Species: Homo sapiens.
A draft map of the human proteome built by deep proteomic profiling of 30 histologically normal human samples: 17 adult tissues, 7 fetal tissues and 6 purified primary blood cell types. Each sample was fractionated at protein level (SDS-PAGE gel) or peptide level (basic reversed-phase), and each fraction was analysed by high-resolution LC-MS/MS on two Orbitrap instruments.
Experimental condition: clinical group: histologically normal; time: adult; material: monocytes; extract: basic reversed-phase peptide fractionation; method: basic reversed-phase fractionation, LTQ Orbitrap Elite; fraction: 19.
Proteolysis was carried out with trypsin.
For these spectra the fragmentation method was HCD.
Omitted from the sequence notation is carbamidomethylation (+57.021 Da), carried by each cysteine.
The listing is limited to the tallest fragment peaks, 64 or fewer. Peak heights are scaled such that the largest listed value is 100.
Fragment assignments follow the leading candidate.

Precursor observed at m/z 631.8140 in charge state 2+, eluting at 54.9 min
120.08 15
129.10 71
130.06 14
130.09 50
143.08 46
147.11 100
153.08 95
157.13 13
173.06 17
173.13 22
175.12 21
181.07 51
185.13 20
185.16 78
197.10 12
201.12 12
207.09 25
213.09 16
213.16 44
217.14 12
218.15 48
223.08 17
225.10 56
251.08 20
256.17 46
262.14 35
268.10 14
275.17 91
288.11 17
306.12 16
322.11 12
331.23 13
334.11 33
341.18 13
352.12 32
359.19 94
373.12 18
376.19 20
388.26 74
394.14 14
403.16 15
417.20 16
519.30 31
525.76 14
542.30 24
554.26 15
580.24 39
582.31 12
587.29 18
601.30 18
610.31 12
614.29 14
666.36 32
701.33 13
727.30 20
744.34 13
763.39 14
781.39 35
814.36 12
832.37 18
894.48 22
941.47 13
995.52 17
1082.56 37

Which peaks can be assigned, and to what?
147.11 y1 +K
218.15 y2 +A
275.17 y3 +G
388.26 y4 +L
519.30 y5 +M
666.36 y6 +F
781.39 y7 +D
894.48 y8 +L
995.52 y9 +T
1082.56 y10 +S
181.07 b1 +(carb)-H
268.10 b2 +S
744.34 b6
129.10 y1-H2O
130.09 y1-NH3
201.12 y2-NH3
763.39 y7-H2O
153.08 a1
376.19 int. LDF
394.14 int. DFM
417.20 int. STLD
120.08 Imm-F

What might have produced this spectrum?
(carb)-HSTLDFMLGAK (0.99)

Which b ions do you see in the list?
b1, b2 and b6.

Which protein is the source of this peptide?
Spermine synthase (SMS, P52788), residues 6 to 16.

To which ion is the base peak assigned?
The ion observed at m/z 147.11 is y1. It represents the last residue (K), charge 1+.

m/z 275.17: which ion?
At m/z 275.17 the ion is y3, which denotes the last 3 residues (GAK), charge 1+.